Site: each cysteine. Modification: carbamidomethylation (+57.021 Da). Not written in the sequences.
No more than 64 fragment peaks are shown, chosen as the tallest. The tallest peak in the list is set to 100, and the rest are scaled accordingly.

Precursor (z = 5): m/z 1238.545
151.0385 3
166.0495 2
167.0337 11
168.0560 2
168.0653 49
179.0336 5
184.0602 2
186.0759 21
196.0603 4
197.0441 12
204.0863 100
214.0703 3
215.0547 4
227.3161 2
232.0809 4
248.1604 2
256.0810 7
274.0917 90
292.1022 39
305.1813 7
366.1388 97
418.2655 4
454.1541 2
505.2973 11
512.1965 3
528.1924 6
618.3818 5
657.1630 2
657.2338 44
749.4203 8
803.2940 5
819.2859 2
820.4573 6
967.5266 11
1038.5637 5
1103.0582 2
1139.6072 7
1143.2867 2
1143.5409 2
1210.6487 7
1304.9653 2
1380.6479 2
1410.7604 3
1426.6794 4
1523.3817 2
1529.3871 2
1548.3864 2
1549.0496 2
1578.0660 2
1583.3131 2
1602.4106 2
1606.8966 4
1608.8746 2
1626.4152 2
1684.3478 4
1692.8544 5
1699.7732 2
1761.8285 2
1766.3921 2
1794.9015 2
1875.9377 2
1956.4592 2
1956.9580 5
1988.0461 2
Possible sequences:
* QLAHQSN(HexNAc5Hex6Fuc1NeuAc3)STNIFFSPVSIATAFAMLSLGTK, probability 0.90
Chemical formula: C258H411N45O126S
Calculated monoisotopic mass: 6187.6857 Da
Share of listed intensity explained: 83%
Cleavages seen: 14 of 29
Observed mass: 6187.689 Da
Residues the ladder does not order: Q1-I11, F12-S14, P15-V16, S17-I18, T29-K30
Fragment ions: 248.1604 (y2+); 305.1813 (y3+); 418.2655 (y4+); 505.2973 (y5+); 618.3818 (y6+); 749.4203 (y7+); 820.4573 (y8+); 967.5266 (y9+); 1038.5637 (y10+); 1139.6072 (y11+); 1210.6487 (y12+); 1410.7604 (y14+); 1606.8966 (y16+); 1988.0461 (y19+); 168.0653 (HexNAc-2H2O); 186.0759 (HexNAc-H2O); 204.0863 (HexNAc); 274.0917 (NeuAc-H2O); 292.1022 (NeuAc); 366.1388 (HexHexNAc); 512.1965 (HexHexNAcFuc); 528.1924 (Hex2HexNAc); 657.2338 (HexHexNAcNeuAc); 1692.8544 (Y1++); 1956.4592 (Y4++); 1956.9580 (Y4++ iso1)

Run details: Recorded for this sample: material: plasma. Proteins were cut into peptides with trypsin. Dissociation method: HCD.